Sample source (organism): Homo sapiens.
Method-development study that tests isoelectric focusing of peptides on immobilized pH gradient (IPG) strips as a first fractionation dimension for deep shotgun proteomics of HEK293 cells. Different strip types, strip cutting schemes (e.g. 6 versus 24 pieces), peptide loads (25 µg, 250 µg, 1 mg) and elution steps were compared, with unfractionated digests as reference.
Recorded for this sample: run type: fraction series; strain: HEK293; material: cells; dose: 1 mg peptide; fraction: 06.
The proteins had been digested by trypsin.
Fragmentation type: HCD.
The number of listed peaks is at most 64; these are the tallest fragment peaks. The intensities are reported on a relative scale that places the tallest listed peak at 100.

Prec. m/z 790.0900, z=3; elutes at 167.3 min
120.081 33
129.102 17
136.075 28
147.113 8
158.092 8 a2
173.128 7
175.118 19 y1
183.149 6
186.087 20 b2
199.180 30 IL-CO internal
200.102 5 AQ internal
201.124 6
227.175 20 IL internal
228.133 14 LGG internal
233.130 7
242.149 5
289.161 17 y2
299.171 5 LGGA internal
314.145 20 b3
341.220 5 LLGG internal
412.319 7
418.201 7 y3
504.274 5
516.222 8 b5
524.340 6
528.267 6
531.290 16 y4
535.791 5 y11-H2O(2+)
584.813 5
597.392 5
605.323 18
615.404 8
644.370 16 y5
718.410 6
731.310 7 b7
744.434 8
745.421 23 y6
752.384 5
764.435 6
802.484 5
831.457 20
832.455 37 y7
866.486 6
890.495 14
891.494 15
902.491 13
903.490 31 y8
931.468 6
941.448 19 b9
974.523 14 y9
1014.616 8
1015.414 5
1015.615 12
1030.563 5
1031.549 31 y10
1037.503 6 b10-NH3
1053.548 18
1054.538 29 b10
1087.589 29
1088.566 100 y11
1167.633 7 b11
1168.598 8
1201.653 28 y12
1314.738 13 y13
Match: NAQMAQSPILLLGGAASTLLQ[+0.9840]NR (90%); else NAQMAQSPILLLGGAASTLLQN[+0.9840]R (5%)
Positional isomers that this scan does not fully resolve.
Molecular formula: C101H174N30O33S
Calculated monoisotopic mass: 2367.2580 Da
Precursor error: -4.2 ppm
Organism: Homo sapiens
Precursor neutral mass: 2367.248 Da
Order not fixed by the main ion series: N1-A2, M4-A5, Q6-S7, P8-I9